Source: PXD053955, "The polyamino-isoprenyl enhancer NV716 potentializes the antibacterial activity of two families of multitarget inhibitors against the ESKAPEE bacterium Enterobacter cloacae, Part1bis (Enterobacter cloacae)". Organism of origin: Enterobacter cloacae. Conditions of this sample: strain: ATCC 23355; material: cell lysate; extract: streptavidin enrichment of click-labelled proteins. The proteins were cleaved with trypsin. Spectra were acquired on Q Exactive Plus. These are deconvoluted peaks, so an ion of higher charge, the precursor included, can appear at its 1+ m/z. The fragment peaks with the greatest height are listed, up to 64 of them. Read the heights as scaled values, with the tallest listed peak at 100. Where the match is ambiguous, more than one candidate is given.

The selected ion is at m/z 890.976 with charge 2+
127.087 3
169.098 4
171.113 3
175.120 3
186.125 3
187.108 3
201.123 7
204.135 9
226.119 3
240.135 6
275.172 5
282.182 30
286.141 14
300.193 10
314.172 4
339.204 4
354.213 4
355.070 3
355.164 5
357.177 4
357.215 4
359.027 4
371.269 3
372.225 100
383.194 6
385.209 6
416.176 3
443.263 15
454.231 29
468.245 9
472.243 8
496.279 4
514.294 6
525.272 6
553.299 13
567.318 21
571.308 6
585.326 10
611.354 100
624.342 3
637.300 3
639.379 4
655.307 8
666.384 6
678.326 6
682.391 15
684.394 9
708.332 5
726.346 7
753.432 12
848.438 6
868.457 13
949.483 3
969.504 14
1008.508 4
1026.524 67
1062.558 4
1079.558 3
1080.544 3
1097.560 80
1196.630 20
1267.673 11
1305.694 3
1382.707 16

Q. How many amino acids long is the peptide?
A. A total of 20 residues.

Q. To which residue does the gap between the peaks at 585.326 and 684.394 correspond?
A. The difference is 99.068, which corresponds to valine (V), residue mass 99.068.

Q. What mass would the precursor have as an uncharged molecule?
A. From (m/z − 1.00728) × 2 we get 1779.937 Da.

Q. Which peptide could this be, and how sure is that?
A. LSVVDAVAGTDAAPAAPAGK 0.99

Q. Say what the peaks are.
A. 169.10 (AP internal), 171.11 (AV internal), 186.13 (y2-H2O), 187.11 (y2-NH3), 201.12 (b2), 204.14 (y2), 226.12 (PAG internal), 240.14 (AAP internal), 275.17 (y3), 282.18 (b3-H2O), 286.14 (VDA internal), 300.19 (b3), 314.17 (VVD internal), 354.21 (y4-H2O), 355.16 (DAAP internal), 357.18 (DAVA internal), 372.23 (y4), 385.21 (VVDA internal), 443.26 (y5), 496.28 (b5-H2O), 514.29 (b5), 567.32 (b6-H2O), 585.33 (b6), 611.35 (y7), 666.38 (b7-H2O), 682.39 (y8), 684.39 (b7), 753.43 (y9), 868.46 (y10), 969.50 (y11), 1008.51 (y12-H2O), 1026.52 (y12), 1079.56 (y13-H2O), 1080.54 (y13-NH3), 1097.56 (y13), 1196.63 (y14), 1382.71 (y16)